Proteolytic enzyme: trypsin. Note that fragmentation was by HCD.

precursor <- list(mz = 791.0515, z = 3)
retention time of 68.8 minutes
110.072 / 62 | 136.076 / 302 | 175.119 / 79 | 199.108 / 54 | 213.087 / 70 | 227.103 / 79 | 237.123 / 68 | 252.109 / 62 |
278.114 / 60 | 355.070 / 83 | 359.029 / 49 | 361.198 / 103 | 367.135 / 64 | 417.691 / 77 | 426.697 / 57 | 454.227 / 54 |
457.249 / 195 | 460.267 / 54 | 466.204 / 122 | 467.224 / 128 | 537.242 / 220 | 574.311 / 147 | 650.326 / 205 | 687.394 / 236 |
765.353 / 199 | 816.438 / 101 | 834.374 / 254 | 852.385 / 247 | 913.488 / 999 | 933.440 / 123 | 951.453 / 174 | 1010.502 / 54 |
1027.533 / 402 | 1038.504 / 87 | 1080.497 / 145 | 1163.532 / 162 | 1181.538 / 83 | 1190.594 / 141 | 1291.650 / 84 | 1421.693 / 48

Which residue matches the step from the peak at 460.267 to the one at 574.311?
The observed gap, 114.044, agrees with the residue mass of asparagine (N), 114.043.

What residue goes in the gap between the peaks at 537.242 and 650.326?
gap=113.084; residue=leucine or isoleucine (L/I); residue mass=113.084

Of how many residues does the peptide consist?
A total of 20 residues.

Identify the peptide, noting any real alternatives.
{"HNDVALDSVETYNPELNVWR": "99%"}

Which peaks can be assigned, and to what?
y(7) at 913.488, y(8) at 1027.533, Y immonium at 136.076, b(8)-H2O at 834.374, b(8) at 852.385, y(5) at 687.394, b(5) at 537.242, b(6) at 650.326, b(7) at 765.353, y(7)(2+) at 457.249, b(9) at 951.453, b(11)-H2O at 1163.532, y(4) at 574.311, b(10) at 1080.497, y(9) at 1190.594, b(9)-H2O(2+) at 467.224, b(9)-H2O at 933.440, b(4) at 466.204, y(2) at 361.198, y(6) at 816.438, y(10) at 1291.650, b(11) at 1181.538, internal-PE at 227.103, y(1) at 175.119, b(8)-H2O(2+) at 417.691, b(3) at 367.135, H immonium at 110.072, b(2) at 252.109, internal-YN at 278.114, b(8)(2+) at 426.697, y(8)-NH3 at 1010.502, internal-PE-CO at 199.108, internal-NPEL at 454.227, y(3) at 460.267

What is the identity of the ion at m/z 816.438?
The signal at m/z 816.438 corresponds to y(6), namely the last 6 residues (ELNVWR), charge 1+.